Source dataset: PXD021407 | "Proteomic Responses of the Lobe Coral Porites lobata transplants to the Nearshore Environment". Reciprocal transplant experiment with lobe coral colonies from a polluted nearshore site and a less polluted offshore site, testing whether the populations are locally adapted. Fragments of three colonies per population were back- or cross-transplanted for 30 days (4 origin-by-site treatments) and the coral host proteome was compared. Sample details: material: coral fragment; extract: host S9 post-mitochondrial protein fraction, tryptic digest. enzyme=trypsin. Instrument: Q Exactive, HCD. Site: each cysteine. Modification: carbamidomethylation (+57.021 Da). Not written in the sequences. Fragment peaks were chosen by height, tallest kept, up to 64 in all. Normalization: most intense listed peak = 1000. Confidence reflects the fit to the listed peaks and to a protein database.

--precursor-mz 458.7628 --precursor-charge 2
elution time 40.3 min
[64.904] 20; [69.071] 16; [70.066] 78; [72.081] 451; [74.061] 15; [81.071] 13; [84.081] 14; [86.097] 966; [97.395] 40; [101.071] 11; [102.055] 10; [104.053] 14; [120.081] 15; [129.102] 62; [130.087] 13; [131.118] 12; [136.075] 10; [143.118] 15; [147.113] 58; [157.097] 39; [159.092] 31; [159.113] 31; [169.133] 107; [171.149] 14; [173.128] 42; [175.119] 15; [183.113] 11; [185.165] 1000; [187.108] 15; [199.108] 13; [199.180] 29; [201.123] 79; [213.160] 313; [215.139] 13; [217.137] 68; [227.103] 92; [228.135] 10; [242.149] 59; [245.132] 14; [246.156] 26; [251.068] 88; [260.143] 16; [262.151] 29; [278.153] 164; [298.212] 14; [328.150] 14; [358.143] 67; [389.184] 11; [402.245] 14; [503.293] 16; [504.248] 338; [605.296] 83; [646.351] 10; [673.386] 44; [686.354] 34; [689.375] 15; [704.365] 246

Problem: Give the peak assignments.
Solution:
  147.11 y1 +K
  278.15 y2 +M
  504.25 y4 +PE
  605.30 y5 +T
  704.37 y6 +V
  213.16 b2 +LV
  129.10 y1-H2O
  130.09 y1-NH3
  260.14 y2-H2O
  389.18 y3-H2O
  686.35 y6-H2O
  185.17 a2
  173.13 int(VT-CO)
  183.11 int(VT-H2O)
  199.11 int(TP)
  201.12 int(VT)
  227.10 int(PE)
  328.15 int(TPE)
  358.14 int(PEM)
  70.07 immonium P
  72.08 immonium V
  74.06 immonium T
  84.08 immonium K-NH3
  86.10 immonium L/I
  102.06 immonium E
  104.05 immonium M

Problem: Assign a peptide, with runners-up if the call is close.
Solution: LVVTPEMK
Match probability: 99%

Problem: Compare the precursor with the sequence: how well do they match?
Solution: Error +1.2 ppm vs. calculated m/z 458.7622.

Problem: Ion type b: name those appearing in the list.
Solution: b2.

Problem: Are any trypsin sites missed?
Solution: Zero.

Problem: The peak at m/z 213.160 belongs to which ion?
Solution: m/z 213.160 is due to b2, that is, the first 2 residues (LV), charge 1+.